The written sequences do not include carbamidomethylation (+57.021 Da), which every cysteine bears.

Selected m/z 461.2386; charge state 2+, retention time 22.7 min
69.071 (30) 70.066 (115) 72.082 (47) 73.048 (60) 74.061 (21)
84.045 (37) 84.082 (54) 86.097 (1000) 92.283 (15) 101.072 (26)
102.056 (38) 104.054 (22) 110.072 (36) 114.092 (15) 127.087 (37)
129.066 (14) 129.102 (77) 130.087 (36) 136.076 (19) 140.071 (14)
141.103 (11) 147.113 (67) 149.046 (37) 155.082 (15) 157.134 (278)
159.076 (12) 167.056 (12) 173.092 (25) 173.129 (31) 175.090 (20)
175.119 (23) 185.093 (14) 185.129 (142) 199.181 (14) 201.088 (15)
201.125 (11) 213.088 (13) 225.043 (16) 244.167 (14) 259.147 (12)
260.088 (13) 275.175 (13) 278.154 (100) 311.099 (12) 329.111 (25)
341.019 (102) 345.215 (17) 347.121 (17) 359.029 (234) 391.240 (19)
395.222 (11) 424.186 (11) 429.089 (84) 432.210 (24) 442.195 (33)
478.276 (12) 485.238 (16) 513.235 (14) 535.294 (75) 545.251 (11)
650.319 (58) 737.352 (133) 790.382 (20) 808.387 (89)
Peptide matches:
- IASN(deam)GSIMK, probability 99%
Mods: deamidation on N4
Elemental formula: C38H68N10O14S
Theoretical neutral mass: 920.4637 Da
Precursor mass error: -1.2 ppm
Bond coverage: 8 of 8
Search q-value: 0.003
Order taken from the database: none
What each peak is: {"84.08": "imm(K-NH3)", "86.10": "imm(L/I)", "104.05": "imm(M)", "129.10": "y1-H2O", "130.09": "y1-NH3", "147.11": "y1", "157.13": "a2", "159.08": "int. AS", "173.13": "int. SI-CO", "185.13": "b2", "201.13": "int. SI", "244.17": "a3", "259.15": "y5-H2O^2", "260.09": "int. SN(deam)G", "278.15": "y2", "347.12": "int. SN(deam)GS", "391.24": "y3", "478.28": "y4", "513.24": "b6-H2O", "535.29": "y5", "650.32": "y6", "737.35": "y7", "790.38": "y8-H2O", "808.39": "y8"}

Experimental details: The specimen is from Fusarium graminearum. Protease: trypsin. MS used: Q Exactive.